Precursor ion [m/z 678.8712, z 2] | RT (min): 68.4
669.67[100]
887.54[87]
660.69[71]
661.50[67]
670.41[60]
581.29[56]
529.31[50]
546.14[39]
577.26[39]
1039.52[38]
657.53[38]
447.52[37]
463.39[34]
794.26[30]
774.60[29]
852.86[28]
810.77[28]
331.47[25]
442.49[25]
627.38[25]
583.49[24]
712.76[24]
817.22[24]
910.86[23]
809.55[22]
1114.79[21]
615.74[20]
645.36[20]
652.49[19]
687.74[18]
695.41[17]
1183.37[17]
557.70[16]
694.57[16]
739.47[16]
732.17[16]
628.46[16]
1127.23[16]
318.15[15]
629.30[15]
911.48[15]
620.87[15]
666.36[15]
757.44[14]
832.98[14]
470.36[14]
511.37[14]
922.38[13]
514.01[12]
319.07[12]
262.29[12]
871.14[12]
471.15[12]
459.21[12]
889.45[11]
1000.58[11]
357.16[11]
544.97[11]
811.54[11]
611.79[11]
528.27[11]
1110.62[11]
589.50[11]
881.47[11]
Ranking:
- IENIIEVVEGNK [near certain, 99%]
Chemical formula: C59H101N15O21; Calculated monoisotopic mass: 1355.7296 Da; Matched intensity: 32%; Species: Butyrivibrio fibrisolvens; Order not shown by the fragments: I1-E2, G10-K12
Ions assigned: 669.67 [precursor-18^2+]; 887.54 [y8]; 546.14 [y5]; 1039.52 [b9]; 447.52 [y4]; 774.60 [y7]; 442.49 [a4]; 583.49 [b5]; 910.86 [b8]; 1114.79 [y10]; 645.36 [y6]; 694.57 [b6-18]; 318.15 [y3]; 470.36 [b4]; 1000.58 [y9]; 357.16 [b3]

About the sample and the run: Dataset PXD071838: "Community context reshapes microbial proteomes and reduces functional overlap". The protease used was trypsin. Precursor fragmentation: CID. Fragment m/z values are accurate only to about 0.5.